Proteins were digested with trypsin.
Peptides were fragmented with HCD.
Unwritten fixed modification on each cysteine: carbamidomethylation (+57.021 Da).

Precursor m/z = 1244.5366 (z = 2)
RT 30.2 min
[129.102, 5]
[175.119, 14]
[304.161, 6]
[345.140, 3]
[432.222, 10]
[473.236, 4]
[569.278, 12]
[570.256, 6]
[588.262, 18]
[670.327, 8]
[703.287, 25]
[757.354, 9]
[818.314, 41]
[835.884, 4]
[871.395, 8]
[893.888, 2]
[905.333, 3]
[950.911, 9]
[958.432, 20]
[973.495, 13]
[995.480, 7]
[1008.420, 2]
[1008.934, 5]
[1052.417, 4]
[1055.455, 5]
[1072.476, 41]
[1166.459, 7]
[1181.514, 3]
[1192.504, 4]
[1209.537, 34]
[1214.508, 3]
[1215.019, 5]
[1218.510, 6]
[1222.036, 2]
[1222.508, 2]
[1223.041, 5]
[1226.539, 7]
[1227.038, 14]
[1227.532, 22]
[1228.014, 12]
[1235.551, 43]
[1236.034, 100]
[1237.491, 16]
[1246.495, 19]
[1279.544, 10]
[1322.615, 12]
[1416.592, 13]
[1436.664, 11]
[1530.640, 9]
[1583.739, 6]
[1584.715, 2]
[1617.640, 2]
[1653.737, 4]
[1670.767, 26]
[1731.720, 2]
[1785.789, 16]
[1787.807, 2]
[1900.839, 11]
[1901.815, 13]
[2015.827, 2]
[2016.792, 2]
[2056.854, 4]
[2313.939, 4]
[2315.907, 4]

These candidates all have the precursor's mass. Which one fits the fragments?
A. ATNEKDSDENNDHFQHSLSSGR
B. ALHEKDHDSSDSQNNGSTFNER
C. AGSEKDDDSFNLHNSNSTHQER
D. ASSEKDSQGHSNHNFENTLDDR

C fits best. Matching b and y ions: 4 for A, 4 for B, 32 for C and 2 for D.

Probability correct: 99%
Fragment ions: 1236.034 precursor-NH3++ | 1072.476 y9 | 818.314 b8 | 1209.537 y10 | 1670.767 y14 | 703.287 b7 | 958.432 y8 | 588.262 b6 | 1785.789 y15 | 175.119 y1 | 1416.592 b13 | 1322.615 y11 | 569.278 y4 | 1436.664 y12 | 1279.544 b12 | 432.222 y3 | 1530.640 b14 | 757.354 y6 | 950.911 y16++ | 670.327 y5 | 871.395 y7 | 1166.459 b11 | 570.256 b6-H2O | 304.161 y2 | 1583.739 y13 | 1055.455 y9-NH3 | 1192.504 y10-NH3 | 1052.417 b10 | 1653.737 y14-NH3 | 835.884 y14++ | 473.236 b5 | 2313.939 b21 | 2056.854 b19 | 345.140 b4 | 1008.420 y17++ | 2015.827 y17 | 1731.720 b16